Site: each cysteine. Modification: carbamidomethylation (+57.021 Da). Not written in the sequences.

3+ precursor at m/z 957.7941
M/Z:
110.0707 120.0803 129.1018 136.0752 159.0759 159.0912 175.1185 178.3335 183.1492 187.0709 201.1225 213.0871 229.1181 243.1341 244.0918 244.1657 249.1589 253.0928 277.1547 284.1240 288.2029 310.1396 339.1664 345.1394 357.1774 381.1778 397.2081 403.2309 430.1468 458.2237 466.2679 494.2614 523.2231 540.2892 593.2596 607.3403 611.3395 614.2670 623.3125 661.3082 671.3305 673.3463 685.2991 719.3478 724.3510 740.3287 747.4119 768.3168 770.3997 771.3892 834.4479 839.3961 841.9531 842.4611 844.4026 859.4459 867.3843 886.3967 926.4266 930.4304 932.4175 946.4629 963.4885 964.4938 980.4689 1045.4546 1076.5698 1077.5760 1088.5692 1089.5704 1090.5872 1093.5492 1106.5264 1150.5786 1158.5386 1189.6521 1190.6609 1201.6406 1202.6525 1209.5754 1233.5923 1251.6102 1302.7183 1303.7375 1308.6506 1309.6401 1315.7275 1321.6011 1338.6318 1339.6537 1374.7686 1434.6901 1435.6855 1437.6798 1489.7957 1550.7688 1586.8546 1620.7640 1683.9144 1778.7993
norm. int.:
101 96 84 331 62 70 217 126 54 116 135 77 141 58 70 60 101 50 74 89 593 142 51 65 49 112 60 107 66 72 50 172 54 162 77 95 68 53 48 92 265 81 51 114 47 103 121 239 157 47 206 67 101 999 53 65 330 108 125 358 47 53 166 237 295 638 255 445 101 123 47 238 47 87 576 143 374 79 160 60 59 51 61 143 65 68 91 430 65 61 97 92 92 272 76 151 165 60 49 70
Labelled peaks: {"y8": 1045.4546, "y2": 288.2029, "y9": 1158.5386, "y10": 1321.6011, "y7": 930.4304, "imm(Y)": 136.0752, "b8": 867.3843, "b9": 980.4689, "b14": 1437.6798, "y5": 671.3305, "b7": 768.3168, "b10": 1093.5492, "y1": 175.1185, "y4": 540.2892, "y6": 770.3997, "b15": 1550.7688, "b2": 229.1181, "a2": 201.1225, "int. GE": 187.0709, "b14(2+)": 719.3478, "y3": 403.2309, "imm(H)": 110.0707, "int. LY-CO": 249.1589, "y11 isotope": 1435.6855, "y10(2+)": 661.3082, "y11": 1434.6901, "b11": 1150.5786, "int. LY": 277.1547, "b13": 1308.6506, "int. GTGE": 345.1394, "int. GT": 159.0759, "y13": 1620.7640, "int. EL": 243.1341, "y16(2+)": 946.4629, "b12": 1251.6102, "int. HD": 253.0928}
Shortlist: {"VEESGEHVILGTGELYLDCVMHDLR": 0.99}
Modified residues: only the fixed ones | Formula: C123H195N33O42S2 | Theoretical neutral mass: 2870.3579 Da | Precursor mass error: +0.9 ppm | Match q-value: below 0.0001
Further peaks fit a co-eluting peptide: ETPPDALILESPFTNIR/2 at m/z 957.01, with b7 724.3510, y6 747.4119, y7 834.4479, y8 963.4885, y9 1076.5698, y10 1189.6521

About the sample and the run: The origin of the sample is Homo sapiens. Sample conditions: strain: HEK293T; material: cells; genotype: control vector; treatment: control (empty vector); extract: anti-Flag immunoprecipitation. The protease here was trypsin. Instrument: Orbitrap Fusion Lumos; fragmentation: HCD.